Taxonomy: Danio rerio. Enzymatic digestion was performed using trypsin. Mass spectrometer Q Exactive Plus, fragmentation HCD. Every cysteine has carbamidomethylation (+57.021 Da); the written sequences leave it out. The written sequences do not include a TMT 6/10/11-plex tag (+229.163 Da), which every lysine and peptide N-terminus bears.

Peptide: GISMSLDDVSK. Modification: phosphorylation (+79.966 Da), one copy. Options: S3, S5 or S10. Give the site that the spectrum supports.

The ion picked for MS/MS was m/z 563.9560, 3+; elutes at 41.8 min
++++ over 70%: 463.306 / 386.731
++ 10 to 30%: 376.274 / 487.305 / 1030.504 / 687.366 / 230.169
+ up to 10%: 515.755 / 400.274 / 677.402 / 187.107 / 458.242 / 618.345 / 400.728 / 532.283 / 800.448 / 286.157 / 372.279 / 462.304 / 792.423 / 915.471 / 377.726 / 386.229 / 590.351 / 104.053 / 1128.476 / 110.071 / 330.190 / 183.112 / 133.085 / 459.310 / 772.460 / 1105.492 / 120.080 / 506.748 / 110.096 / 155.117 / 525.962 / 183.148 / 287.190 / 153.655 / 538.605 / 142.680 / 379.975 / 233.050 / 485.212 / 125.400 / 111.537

S5 bears the modification, and the peptide is GISMS[+79.9663]LDDVSK. The fragment evidence, b3 at 487.305 and b4 at 618.345, agrees with S5 but not with S3. The ions y2 at 463.306, y4 at 677.402 and y5 at 792.423 fit S5 and not S10.

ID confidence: 0.99
Fragment annotation: 104.053 imm(M) | 187.107 VS internal | 230.169 cleaved tag | 287.190 b1 | 372.279 a2 | 376.274 y1 | 400.274 b2 | 459.310 a3 | 463.306 y2 | 487.305 b3 | 590.351 a4 | 618.345 b4 | 677.402 y4 | 687.366 b5-H3PO4 | 792.423 y5 | 800.448 b6-H3PO4 | 915.471 b7-H3PO4 | 1030.504 b8-H3PO4 | 1128.476 b8